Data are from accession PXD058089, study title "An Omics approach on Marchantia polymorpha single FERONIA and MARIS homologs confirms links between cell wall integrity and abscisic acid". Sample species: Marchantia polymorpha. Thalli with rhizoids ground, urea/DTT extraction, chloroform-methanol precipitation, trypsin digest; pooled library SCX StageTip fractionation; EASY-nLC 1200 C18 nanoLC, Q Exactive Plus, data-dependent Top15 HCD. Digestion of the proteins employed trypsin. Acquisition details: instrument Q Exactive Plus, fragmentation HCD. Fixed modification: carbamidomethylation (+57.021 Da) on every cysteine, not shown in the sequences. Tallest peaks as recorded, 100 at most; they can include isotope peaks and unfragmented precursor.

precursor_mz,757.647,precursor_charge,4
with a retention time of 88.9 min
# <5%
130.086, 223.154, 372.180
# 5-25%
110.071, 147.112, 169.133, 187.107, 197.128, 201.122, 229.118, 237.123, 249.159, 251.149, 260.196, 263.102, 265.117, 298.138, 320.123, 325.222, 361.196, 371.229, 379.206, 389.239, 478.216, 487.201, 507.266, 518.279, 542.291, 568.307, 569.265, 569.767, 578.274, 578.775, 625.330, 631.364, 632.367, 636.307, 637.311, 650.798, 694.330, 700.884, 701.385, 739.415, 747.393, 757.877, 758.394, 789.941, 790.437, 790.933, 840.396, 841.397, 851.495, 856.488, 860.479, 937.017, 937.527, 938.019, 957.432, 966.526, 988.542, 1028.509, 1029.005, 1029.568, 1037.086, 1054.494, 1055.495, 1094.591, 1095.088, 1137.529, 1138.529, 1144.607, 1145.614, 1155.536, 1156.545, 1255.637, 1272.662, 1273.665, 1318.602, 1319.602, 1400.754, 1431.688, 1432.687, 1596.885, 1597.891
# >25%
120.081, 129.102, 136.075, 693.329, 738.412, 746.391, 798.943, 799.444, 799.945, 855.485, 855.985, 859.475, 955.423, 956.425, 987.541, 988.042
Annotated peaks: 147.112 -> y1, 260.196 -> y2, 389.239 -> y3, 518.279 -> y4, 631.364 -> y5, 746.391 -> y6, 859.475 -> y7, 1144.607 -> y10, 1272.662 -> y11, 1400.754 -> y12, 700.884 -> y12++, 1596.885 -> y14, 798.943 -> y14++, 855.485 -> y15++, 937.017 -> y16++, 987.541 -> y17++, 1094.591 -> y19++, 251.149 -> b2, 379.206 -> b3, 507.266 -> b4, 636.307 -> b5, 693.329 -> b6, 840.396 -> b7, 955.423 -> b8, 478.216 -> b8++, 1054.494 -> b9, 1155.536 -> b10, 578.274 -> b10++, 1318.602 -> b11, 1431.688 -> b12, 1028.509 -> b18++, 1255.637 -> b22++, 129.102 -> y1-H2O, 130.086 -> y1-NH3, 371.229 -> y3-H2O, 789.941 -> y14-H2O++, 790.437 -> y14-NH3++, 361.196 -> b3-H2O, 1137.529 -> b10-H2O, 569.265 -> b10-H2O++, 650.798 -> b11-H2O++, 223.154 -> a2, 169.133 -> int PV-CO, 197.128 -> int PV, 201.122 -> int VT, 229.118 -> int ID, 237.123 -> int TY-CO, 263.102 -> int FD, 265.117 -> int TY, 320.123 -> int GFD, 325.222 -> int PVK, 487.201 -> int DLEE, 568.307 -> int PVKQD, 625.330 -> int PVKQDG, 110.071 -> Imm-H, 120.081 -> Imm-F, 136.075 -> Imm-Y, 569.767 -> b10-H2O++ iso1, 578.775 -> b10++ iso1, 632.367 -> y5 iso1, 637.311 -> b5 iso1, 694.330 -> b6 iso1, 701.385 -> y12++ iso1, 747.393 -> y6 iso1, 790.933 -> y14-NH3++ iso1, 799.444 -> y14++ iso1, 799.945 -> y14++ iso2, 841.397 -> b7 iso1, 855.985 -> y15++ iso1, 856.488 -> y15++ iso2, 860.479 -> y7 iso1, 956.425 -> b8 iso1, 957.432 -> b8 iso2, 988.042 -> y17++ iso1, 988.542 -> y17++ iso2, 1029.005 -> b18++ iso1, 1055.495 -> b9 iso1, 1095.088 -> y19++ iso1, 1138.529 -> b10-H2O iso1, 1145.614 -> y10 iso1, 1156.545 -> b10 iso1, 1273.665 -> y11 iso1, 1319.602 -> b11 iso1, 1432.687 -> b12 iso1, 1597.891 -> y14 iso1
Ranked matches:
1. HLQQEGFDVTYLPVKQDGLIDLEELK (very strong, 99%)
Mods: none | Calculated monoisotopic mass: 3026.5601 Da | Explained intensity: 91% | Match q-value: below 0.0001